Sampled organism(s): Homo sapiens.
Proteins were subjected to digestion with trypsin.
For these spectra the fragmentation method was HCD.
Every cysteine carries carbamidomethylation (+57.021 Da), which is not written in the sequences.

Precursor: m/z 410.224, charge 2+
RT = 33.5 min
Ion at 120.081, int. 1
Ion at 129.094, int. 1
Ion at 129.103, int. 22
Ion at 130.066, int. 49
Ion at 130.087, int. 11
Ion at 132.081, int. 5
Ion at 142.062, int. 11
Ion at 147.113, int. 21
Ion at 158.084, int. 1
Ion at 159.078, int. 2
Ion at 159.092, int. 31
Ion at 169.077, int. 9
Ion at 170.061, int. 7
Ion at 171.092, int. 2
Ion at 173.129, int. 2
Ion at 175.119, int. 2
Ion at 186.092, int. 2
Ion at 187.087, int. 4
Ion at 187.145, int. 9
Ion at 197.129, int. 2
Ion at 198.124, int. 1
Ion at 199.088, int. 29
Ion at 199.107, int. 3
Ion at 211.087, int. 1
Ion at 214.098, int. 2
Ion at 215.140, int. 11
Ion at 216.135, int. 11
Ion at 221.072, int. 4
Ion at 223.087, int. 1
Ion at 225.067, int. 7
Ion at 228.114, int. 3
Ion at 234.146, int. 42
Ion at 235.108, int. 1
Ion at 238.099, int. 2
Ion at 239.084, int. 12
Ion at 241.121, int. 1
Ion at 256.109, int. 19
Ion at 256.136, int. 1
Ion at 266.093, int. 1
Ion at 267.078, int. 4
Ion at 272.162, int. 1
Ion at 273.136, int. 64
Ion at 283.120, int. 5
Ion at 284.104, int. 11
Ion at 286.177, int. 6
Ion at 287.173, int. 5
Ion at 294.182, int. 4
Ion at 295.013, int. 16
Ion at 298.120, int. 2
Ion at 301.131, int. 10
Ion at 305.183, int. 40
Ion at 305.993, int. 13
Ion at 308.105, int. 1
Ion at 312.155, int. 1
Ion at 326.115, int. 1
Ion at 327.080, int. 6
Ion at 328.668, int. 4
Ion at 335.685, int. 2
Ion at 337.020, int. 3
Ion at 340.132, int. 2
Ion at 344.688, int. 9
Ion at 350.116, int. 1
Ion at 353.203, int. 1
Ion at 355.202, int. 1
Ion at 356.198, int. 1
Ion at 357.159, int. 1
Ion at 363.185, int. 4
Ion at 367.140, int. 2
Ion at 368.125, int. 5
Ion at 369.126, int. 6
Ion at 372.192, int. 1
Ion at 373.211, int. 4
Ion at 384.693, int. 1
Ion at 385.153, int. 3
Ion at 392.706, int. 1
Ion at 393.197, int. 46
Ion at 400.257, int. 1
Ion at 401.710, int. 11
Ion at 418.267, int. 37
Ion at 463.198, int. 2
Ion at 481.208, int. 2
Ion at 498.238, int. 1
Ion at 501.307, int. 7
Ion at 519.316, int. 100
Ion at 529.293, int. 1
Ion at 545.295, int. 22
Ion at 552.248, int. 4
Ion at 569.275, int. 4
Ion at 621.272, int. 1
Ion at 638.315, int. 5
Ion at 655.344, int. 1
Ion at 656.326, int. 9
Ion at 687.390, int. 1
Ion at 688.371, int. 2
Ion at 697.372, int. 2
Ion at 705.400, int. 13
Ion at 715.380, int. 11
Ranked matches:
1. NWTLASK, probability 0.99
Modifications: none
Calculated mass: 818.4287 Da
Matched intensity: 57%
Cleavages seen: 6 of 6
Protein: PWWP domain-containing DNA repair factor 3A (PWWP3A, Q2TAK8)
Protein positions: 210-216
Organism: Homo sapiens
Precursor neutral mass: 818.433 Da
Explained peaks: 129.103 y1-18, 130.087 y1-17, 147.113 y1, 159.078 int AS, 159.092 imm W, 187.145 int TL-28, 197.129 int TL-18, 215.140 int TL, 216.135 y2-18, 234.146 y2, 272.162 int LAS, 273.136 a2, 283.120 b2-18, 284.104 b2-17, 286.177 int TLA, 287.173 y3-18, 301.131 b2, 305.183 y3, 344.688 y6-17^2, 353.203 y6^2, 373.211 int TLAS, 385.153 b3-17, 400.257 y4-18, 401.710 parent-17^2, 418.267 y4, 498.238 b4-17, 501.307 y5-18, 519.316 y5, 569.275 b5-17, 687.390 y6-18, 688.371 y6-17, 705.400 y6